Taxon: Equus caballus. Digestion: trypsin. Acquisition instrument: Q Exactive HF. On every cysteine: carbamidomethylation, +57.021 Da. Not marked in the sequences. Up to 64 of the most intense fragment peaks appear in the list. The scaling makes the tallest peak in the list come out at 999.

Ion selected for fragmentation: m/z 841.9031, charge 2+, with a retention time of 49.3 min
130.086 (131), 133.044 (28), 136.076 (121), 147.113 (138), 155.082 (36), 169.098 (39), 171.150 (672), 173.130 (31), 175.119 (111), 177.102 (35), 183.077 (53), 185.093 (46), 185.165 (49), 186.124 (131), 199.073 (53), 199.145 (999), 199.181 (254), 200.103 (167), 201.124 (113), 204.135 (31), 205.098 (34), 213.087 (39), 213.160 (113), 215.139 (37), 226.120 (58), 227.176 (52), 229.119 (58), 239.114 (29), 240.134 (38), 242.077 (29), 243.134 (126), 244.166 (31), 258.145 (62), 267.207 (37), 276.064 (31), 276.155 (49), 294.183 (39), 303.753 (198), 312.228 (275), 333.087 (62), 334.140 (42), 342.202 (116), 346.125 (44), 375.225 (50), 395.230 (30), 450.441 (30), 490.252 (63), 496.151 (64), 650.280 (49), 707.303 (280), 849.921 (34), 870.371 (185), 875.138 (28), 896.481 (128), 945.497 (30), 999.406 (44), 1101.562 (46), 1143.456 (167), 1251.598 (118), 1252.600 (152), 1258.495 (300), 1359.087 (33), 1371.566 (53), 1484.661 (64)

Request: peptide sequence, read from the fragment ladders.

At charge 2+, a precursor m/z of 841.9031 gives a neutral mass of 1681.792 Da.

y-ion series, C-terminus onward, starting at 19.018 (water plus a proton):
y1 147.113: +128.095 = K
y2 276.155: +129.042 = E
y3 375.225: +99.070 = V
y4 490.252: +115.027 = D
y5 650.280: +160.028 = C(+57.02)
y6 707.303: +57.023 = G
y7 870.371: +163.068 = Y
y8 999.406: +129.035 = E
y10 1143.456: +144.050 = a gap that may be G + S (this step gives no order)
y11 1258.495: +115.039 = D
y12 1371.566: +113.071 = L/I
y13 1484.661: +113.095 = L/I
Taking the last y ion from MH+ leaves 198.14 = perhaps V + V

b ladder (N-terminus first), start = proton (1.007):
b2 199.145: +198.138 = perhaps V + V
b3 312.228: +113.083 = L/I

The steps fix {198.138}LLD{144.050}EYGCDVEK, where a mass stands for residues that they leave open. I and L are not distinguished.

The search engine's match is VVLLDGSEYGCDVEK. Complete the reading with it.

Gap 198.138 -> VV (198.137)
Gap 144.050 -> GS (144.053)
Calculated mass 1681.787 Da; observed 1681.792 Da.

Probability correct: 0.99
Fragment matches: b2 = 199.145; a2 = 171.150; y11 = 1258.495; y6 = 707.303; b3 = 312.228; int(LL-CO) = 199.181; y7 = 870.371; y10 = 1143.456; y1 = 147.113; y1-NH3 = 130.086; immonium Y = 136.076; int(LLD) = 342.202; int(VL) = 213.160; int(LD-CO) = 201.124; y13 = 1484.661; int(YGCD) = 496.151; y4 = 490.252; int(GCD) = 333.087; y2-H2O = 258.145; int(LD) = 229.119; y12 = 1371.566; int(LL) = 227.176; y3 = 375.225; y5 = 650.280; y2 = 276.155; int(VL-CO) = 185.165; y8 = 999.406; int(CD) = 276.064; immonium C(cam) = 133.044